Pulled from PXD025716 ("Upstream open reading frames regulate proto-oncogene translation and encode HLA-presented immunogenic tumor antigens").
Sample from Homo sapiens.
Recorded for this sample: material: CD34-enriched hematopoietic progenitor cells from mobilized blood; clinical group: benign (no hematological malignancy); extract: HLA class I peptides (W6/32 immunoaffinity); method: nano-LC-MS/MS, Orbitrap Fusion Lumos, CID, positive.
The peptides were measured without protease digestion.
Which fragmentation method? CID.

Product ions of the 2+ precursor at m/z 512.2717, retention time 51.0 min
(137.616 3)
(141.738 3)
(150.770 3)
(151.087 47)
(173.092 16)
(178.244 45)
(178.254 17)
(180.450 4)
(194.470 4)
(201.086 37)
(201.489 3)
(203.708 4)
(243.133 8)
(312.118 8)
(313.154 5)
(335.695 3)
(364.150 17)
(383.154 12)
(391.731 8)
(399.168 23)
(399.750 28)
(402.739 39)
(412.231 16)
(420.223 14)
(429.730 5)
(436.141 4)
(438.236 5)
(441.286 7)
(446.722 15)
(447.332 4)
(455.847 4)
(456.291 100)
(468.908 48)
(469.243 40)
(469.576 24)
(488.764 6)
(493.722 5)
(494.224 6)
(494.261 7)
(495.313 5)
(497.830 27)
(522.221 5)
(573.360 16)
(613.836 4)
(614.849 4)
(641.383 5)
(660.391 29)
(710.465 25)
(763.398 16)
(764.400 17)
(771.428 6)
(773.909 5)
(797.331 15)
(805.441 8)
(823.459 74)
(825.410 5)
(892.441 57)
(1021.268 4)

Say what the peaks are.
y5 at 573.360; y6 at 660.391; y7 at 823.459; y7 2+ at 412.231; b2 at 201.086; b3 at 364.150; b5 at 522.221; b7 at 763.398; b8 at 892.441; b8 2+ at 446.722; y2-H2O at 243.133; y7-H2O at 805.441; a2 at 173.092; a5 at 494.224

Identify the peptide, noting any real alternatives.
AEYSAKIEL (confident)